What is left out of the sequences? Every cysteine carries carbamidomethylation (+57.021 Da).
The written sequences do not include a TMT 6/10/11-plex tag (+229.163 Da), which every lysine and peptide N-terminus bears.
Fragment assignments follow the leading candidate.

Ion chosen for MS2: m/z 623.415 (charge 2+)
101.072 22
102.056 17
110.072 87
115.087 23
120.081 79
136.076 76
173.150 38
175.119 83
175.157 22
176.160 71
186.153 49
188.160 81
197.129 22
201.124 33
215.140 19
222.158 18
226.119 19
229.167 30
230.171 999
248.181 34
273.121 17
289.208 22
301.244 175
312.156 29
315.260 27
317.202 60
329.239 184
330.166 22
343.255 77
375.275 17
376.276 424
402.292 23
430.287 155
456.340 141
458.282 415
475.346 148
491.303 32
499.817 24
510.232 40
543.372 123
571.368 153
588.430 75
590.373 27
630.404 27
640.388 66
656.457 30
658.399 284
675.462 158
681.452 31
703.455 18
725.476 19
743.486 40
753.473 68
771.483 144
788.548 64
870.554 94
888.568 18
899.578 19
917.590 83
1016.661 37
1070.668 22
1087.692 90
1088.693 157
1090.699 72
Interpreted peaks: 376.276 -> y1 | 475.346 -> y2 | 588.430 -> y3 | 675.462 -> y4 | 788.548 -> y5 | 917.590 -> y6 | 329.239 -> b1 | 458.282 -> b2 | 571.368 -> b3 | 658.399 -> b4 | 771.483 -> b5 | 870.554 -> b6 | 899.578 -> y6-H2O | 640.388 -> b4-H2O | 753.473 -> b5-H2O | 301.244 -> a1 | 430.287 -> a2 | 543.372 -> a3 | 630.404 -> a4 | 743.486 -> a5 | 201.124 -> int(IS) | 312.156 -> int(EIS-H2O) | 330.166 -> int(EIS) | 102.056 -> E immonium | 230.171 -> cleaved tag
Peptide candidates:
1. VEISLVK, high
Calculated monoisotopic mass: 1244.8110 Da
Share of listed intensity explained: 69%
Bond coverage: 6 of 6
Source protein: Integrin beta-1-binding protein 2 (Itgb1bp2, Q9R000)
Location: 289-295
Neutral mass: 1244.815 Da
Residues the ladder does not order: none

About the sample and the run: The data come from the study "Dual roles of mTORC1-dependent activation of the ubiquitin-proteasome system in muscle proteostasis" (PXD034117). Species: Mus musculus. The digestion used trypsin. MS/MS acquired on Q Exactive HF.